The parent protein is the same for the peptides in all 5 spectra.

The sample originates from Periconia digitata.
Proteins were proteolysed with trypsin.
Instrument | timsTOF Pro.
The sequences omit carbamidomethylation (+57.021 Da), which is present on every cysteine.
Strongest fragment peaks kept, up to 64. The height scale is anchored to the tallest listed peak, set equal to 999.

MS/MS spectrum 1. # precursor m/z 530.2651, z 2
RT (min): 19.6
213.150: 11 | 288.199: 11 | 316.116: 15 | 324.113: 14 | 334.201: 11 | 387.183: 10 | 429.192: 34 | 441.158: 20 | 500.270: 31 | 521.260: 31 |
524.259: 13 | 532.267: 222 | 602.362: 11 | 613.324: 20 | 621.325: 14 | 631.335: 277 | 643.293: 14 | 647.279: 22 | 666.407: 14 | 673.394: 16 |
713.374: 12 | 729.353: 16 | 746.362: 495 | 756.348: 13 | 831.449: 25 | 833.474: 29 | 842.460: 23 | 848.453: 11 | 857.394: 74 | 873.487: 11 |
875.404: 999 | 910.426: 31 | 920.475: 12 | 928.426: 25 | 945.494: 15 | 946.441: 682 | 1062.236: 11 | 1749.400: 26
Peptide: LAEDVDELR (0.99)
Fragment assignments: y2 at 288.199, b4 at 429.192, precursor-H2O++ at 521.260, y4 at 532.267, y5-H2O at 613.324, y5 at 631.335, b6 at 643.293, y6 at 746.362, y7-H2O at 857.394, y7 at 875.404, y8-H2O at 928.426, y8 at 946.441

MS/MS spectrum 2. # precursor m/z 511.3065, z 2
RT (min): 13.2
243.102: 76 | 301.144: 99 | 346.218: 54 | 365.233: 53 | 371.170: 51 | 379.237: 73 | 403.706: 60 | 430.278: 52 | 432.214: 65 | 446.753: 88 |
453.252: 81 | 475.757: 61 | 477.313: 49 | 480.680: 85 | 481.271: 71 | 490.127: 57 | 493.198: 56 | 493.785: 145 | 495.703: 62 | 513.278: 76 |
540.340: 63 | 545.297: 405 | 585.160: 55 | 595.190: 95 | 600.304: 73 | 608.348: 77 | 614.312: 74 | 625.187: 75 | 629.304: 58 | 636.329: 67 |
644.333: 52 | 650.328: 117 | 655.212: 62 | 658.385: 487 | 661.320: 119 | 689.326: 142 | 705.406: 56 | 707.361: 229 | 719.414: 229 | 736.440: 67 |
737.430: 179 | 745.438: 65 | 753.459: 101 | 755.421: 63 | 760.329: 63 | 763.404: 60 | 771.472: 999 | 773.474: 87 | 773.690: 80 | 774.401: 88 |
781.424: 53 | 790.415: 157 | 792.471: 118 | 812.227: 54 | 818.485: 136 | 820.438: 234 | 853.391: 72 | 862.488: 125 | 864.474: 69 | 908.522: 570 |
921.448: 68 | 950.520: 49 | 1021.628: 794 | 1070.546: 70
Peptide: IHLINQVGK (0.95)
Fragment assignments: b3-H2O at 346.218, b4 at 477.313, y5 at 545.297, y6 at 658.385, b6 at 719.414, y7 at 771.472, b7 at 818.485, y8 at 908.522

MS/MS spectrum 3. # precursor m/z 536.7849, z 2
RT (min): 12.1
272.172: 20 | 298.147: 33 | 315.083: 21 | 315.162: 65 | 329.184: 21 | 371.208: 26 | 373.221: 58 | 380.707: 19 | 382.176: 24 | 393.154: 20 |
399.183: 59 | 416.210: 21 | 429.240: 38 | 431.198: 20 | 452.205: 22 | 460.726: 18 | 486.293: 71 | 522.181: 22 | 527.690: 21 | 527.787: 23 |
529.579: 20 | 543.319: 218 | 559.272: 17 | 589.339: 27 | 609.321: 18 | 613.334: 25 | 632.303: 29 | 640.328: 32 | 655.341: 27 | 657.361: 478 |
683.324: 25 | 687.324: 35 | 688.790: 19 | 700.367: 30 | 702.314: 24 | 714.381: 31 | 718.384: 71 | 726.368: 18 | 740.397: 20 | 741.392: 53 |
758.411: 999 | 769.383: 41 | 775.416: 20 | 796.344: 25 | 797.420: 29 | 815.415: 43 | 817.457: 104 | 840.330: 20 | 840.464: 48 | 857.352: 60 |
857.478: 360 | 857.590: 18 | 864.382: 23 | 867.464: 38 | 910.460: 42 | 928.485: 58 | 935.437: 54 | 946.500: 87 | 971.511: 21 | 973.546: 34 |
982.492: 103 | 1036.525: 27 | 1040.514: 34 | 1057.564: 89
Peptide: TNVTNGITPR (0.99)
Fragment assignments: y2 at 272.172, b3 at 315.162, y6++ at 329.184, y3 at 373.221, b4-NH3 at 399.183, b4 at 416.210, y8++ at 429.240, y4 at 486.293, precursor-H2O++ at 527.787, y5 at 543.319, y6-NH3 at 640.328, y6 at 657.361, b7-NH3 at 683.324, b7 at 700.367, y7-H2O at 740.397, y7-NH3 at 741.392, y7 at 758.411, y8-NH3 at 840.464, y8 at 857.478, y9 at 971.511

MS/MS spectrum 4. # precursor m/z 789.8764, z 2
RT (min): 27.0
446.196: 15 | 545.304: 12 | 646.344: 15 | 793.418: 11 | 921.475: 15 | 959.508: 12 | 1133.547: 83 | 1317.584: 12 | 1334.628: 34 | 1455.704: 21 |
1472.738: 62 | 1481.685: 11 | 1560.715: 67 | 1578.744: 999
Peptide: PFSNPDQFTAEAVR (0.99)
Fragment assignments: b4 at 446.196, y5 at 545.304, y6 at 646.344, y7 at 793.418, y8 at 921.475, y10 at 1133.547, y12-NH3 at 1317.584, y12 at 1334.628, y13 at 1481.685, precursor at 1578.744

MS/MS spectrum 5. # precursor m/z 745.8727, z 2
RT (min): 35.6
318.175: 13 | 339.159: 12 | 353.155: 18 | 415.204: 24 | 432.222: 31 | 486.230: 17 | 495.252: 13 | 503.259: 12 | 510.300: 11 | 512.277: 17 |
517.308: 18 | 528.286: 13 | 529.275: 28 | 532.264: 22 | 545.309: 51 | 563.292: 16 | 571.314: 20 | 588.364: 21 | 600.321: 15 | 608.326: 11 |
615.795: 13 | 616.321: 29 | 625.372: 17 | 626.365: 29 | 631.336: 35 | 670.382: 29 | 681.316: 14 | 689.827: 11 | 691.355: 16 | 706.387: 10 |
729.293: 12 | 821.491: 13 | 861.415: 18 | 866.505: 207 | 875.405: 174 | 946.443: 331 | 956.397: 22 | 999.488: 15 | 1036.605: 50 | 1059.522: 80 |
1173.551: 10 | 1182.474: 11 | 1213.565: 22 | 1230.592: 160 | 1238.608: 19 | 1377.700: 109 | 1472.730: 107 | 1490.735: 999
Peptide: LFGNLAEDVDELR (0.99)
Fragment assignments: b3 at 318.175, b4 at 432.222, a5 at 517.308, b5-NH3 at 528.286, y4 at 532.264, b5 at 545.309, y11++ at 615.795, y5 at 631.336, y7 at 875.405, y8 at 946.443, y9 at 1059.522, y10 at 1173.551, y11-NH3 at 1213.565, y11 at 1230.592, precursor at 1490.735

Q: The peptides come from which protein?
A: Alpha-1,4 glucan phosphorylase (PDIGIT_LOCUS213, A0A9W4XCY4).

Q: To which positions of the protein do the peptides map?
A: PFSNPDQFTAEAVR (73-86), TNVTNGITPR (531-540), IHLINQVGK (675-683), LFGNLAEDVDELR (765-777), LAEDVDELR (769-777).

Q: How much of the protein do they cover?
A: They cover 46 of 891 residues (5%).